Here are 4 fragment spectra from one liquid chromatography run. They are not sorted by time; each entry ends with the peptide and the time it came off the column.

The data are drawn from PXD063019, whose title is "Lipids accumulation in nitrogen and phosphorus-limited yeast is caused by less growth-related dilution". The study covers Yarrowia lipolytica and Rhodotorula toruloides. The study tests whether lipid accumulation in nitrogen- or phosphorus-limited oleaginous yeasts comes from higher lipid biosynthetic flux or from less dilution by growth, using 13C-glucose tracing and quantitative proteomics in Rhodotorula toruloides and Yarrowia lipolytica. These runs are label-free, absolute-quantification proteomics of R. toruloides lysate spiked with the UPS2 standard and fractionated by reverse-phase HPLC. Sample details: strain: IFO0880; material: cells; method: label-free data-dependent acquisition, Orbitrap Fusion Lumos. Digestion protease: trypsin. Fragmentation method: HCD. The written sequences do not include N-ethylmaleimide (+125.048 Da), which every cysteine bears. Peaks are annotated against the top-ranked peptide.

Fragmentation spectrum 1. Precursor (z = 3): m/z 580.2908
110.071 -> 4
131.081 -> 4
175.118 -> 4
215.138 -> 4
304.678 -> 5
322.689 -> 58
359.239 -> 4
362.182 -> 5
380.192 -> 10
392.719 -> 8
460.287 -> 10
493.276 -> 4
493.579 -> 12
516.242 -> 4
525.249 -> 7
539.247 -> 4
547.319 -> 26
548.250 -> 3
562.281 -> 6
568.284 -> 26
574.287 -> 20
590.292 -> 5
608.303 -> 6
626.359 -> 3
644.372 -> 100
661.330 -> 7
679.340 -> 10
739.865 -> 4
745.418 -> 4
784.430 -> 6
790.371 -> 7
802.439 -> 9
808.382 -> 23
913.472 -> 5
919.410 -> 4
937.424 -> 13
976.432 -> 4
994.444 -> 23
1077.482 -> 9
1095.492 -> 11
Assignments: 175.118 = y1, 359.239 = y3, 460.287 = y4, 547.319 = y5, 644.372 = y6, 322.689 = y6++, 745.418 = y7, 802.439 = y8, 380.192 = b3, 493.276 = b4, 608.303 = b5, 679.340 = b6, 808.382 = b7, 937.424 = b8, 994.444 = b9, 1095.492 = b10, 548.250 = b10++, 626.359 = y6-H2O, 784.430 = y8-H2O, 392.719 = y8-H2O++, 913.472 = y9-H2O, 739.865 = y14-H2O++, 362.182 = b3-H2O, 590.292 = b5-H2O, 661.330 = b6-H2O, 790.371 = b7-H2O, 919.410 = b8-H2O, 976.432 = b9-H2O, 1077.482 = b10-H2O, 539.247 = b10-H2O++, 215.138 = a2, 574.287 = p-H2O+++, 110.071 = immonium H
Proposed peptide: EIHLDAEEGTPSTAIR - very strong
tR = 46.3 min

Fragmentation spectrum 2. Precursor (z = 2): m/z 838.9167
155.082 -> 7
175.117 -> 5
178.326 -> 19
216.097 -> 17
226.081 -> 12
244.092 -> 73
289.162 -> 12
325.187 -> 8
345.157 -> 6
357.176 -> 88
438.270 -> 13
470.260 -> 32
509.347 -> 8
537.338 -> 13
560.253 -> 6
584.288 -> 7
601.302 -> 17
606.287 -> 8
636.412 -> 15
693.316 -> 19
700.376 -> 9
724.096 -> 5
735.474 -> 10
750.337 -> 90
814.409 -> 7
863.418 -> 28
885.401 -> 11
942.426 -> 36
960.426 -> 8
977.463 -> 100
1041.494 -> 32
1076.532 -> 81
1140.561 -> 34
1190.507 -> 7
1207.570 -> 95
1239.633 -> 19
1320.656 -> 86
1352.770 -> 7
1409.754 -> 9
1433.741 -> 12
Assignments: 175.117 = y1, 289.162 = y3, 606.287 = y6, 693.316 = y7, 750.337 = y8, 863.418 = y9, 977.463 = y10, 1076.532 = y11, 1207.570 = y12, 1320.656 = y13, 1433.741 = y14, 244.092 = b2, 357.176 = b3, 470.260 = b4, 601.302 = b5, 700.376 = b6, 814.409 = b7, 226.081 = b2-H2O, 216.097 = a2, 345.157 = internal-MVN
Proposed peptide: NEILMVNIGSTSEGGR - very strong
tR = 66.7 min

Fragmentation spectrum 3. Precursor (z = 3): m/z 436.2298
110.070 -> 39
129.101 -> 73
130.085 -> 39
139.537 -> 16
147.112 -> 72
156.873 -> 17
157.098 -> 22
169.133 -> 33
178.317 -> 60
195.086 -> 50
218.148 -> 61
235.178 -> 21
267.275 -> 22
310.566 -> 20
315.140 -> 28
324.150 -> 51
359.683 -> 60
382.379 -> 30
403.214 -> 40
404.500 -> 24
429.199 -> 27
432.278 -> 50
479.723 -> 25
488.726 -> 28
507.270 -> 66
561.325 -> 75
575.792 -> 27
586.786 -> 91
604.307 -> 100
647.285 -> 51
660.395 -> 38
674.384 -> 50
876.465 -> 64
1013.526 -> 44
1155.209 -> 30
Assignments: 147.112 = y1, 218.148 = y2, 432.278 = y4, 561.325 = y5, 660.395 = y6, 876.465 = y8, 1013.526 = y9, 507.270 = y9++, 575.792 = y10++, 604.307 = y11++, 157.098 = b2, 647.285 = b6, 324.150 = b6++, 488.726 = b9++, 130.085 = y1-NH3, 315.140 = b6-H2O++, 429.199 = b8-H2O++, 479.723 = b9-H2O++, 129.101 = a2, 195.086 = internal-GH, 110.070 = immonium H
Proposed peptide: VGHHSEVETLAK - very strong
tR = 18.3 min

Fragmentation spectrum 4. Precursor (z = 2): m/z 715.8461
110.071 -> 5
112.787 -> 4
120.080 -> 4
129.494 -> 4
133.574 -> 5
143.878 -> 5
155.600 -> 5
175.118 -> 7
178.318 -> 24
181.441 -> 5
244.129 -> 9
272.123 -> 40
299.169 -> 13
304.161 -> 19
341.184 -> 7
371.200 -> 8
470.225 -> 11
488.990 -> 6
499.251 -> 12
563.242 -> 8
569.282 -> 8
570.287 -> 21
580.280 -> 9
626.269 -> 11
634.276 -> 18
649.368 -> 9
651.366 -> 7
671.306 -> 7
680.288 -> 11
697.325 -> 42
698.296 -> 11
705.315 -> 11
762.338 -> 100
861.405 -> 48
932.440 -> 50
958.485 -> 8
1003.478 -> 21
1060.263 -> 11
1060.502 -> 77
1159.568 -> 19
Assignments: 175.118 = y1, 304.161 = y2, 563.242 = y5, 634.276 = y6, 705.315 = y7, 762.338 = y8, 861.405 = y9, 932.440 = y10, 1003.478 = y11, 1060.502 = y12, 1159.568 = y13, 272.123 = b3, 499.251 = b6, 570.287 = b7, 244.129 = a3, 299.169 = internal-VGAA
Proposed peptide: DGVVGAAVGAASGDER - very strong
tR = 44.4 min